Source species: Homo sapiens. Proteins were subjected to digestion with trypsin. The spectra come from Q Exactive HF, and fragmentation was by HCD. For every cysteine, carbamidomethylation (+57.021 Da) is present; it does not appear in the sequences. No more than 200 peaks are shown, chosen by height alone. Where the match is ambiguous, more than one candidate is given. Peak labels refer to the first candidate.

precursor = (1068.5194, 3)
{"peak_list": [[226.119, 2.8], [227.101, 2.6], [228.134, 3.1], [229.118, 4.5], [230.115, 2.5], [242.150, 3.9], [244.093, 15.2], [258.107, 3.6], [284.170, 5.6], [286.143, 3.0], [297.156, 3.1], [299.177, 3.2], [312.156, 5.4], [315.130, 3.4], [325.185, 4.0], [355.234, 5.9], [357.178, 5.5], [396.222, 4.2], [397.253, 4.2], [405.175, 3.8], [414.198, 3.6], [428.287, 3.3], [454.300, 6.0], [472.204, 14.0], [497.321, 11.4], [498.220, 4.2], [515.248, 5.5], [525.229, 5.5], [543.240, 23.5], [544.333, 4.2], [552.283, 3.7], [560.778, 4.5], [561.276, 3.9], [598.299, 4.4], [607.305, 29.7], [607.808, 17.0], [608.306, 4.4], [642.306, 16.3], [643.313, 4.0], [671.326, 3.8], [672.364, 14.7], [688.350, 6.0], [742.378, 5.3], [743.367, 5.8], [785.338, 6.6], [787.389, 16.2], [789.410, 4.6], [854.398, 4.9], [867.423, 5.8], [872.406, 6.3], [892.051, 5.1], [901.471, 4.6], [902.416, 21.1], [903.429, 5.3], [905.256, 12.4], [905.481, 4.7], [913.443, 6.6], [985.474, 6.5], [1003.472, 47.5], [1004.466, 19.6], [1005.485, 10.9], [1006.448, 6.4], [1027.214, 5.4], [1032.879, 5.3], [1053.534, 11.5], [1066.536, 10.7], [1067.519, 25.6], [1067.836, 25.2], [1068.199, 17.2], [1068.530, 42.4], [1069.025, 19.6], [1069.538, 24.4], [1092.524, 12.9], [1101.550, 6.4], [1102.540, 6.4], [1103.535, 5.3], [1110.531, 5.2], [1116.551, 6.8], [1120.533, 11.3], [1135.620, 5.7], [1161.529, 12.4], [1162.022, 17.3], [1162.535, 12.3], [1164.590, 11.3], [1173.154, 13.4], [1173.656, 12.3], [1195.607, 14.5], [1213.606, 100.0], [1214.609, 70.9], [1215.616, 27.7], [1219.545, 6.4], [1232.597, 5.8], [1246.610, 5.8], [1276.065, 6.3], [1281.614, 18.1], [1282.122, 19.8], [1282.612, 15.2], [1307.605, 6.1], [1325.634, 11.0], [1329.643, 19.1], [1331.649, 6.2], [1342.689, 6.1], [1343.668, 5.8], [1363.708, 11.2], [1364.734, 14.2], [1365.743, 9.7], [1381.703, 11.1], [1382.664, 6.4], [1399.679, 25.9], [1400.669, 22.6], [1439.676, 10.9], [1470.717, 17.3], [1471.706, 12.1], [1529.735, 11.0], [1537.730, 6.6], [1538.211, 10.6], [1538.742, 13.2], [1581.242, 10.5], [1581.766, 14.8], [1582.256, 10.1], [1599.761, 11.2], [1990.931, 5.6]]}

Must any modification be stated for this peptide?
No, there is none to report.

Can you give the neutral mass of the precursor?
The expression (m/z − 1.00728) × 3 evaluates to 3202.536 Da.

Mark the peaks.
y2 = 284.17 | y3 = 397.25 | y6 = 672.36 | y7 = 787.39 | y8 = 902.42 | y9 = 1003.47 | y10 = 1116.55 | y11 = 1213.61 | y11^2 = 607.31 | y13 = 1399.68 | y14 = 1470.72 | y15 = 1599.76 | y23^2 = 1281.61 | b2 = 229.12 | b3 = 357.18 | b4 = 472.20 | b5 = 543.24 | b6 = 642.31 | b7 = 743.37 | b8 = 872.41 | b9 = 985.47 | b12 = 1329.64 | b15^2 = 867.42 | b18 = 1990.93 | y11-H2O = 1195.61 | y11-H2O^2 = 598.30 | y12-NH3 = 1325.63 | y13-NH3 = 1382.66 | y15-H2O = 1581.77 | b5-H2O = 525.23 | b8-H2O = 854.40 | b20-NH3^2 = 1092.52 | a5 = 515.25 | EP internal = 227.10 | QE-CO internal = 230.12 | LQ internal = 242.15 | QD internal = 244.09 | QE internal = 258.11 | QDA internal = 315.13 | EFQ internal = 405.18 | QDAV internal = 414.20 | y11^2 iso1 = 607.81 | y11^2 iso2 = 608.31 | b6 iso1 = 643.31 | y11 iso1 = 1214.61 | y11 iso2 = 1215.62 | y23^2 iso1 = 1282.12

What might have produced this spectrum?
DLQDAVTELSKEFQEAGEPITDDSTSLHK [0.99]

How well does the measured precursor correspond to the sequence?
The calculated m/z equals 1068.5124; accordingly, the error equals +6.6 ppm.